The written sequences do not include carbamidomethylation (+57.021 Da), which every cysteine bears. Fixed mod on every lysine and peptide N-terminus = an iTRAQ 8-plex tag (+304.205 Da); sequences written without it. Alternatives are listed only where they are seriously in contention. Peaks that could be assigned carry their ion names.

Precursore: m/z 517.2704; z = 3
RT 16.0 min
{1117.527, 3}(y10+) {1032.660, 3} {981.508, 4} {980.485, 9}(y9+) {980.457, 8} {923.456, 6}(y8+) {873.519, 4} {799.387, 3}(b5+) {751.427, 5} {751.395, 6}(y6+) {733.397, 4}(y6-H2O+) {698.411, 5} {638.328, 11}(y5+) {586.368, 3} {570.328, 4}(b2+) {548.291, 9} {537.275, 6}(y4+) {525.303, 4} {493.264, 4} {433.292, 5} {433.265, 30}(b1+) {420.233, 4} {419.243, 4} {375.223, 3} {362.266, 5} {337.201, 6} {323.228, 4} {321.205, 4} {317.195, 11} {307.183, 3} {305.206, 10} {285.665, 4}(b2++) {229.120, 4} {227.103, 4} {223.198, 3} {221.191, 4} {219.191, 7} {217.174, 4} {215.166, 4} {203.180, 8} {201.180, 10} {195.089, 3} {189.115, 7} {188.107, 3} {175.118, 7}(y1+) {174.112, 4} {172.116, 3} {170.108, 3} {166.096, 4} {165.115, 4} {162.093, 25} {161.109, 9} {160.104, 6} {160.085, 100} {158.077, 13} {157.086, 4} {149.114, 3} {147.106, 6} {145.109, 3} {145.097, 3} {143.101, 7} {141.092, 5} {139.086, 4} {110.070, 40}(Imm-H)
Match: QHGGDLTNTFR - confident
Calculated mass: 1548.7952 Da
Precursor mass error: -3.7 ppm
Protein's organism: Mus musculus
Precursor neutral mass: 1548.789 Da

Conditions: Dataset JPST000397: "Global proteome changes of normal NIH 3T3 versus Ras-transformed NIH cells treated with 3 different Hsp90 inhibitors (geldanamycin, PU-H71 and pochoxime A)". Organism(s): Mus musculus. The sample: material: cultured fibroblast cells; time: 24 h treatment; medium: DMEM with 10% fetal bovine serum; mixed in run: normal NIH-3T3 and Ras-transformed NIH-3T3 cells treated with vehicle (DMSO), geldanamycin, PU-H71 or pochoxime A. Digest: trypsin. The peptides were measured on TripleTOF 5600.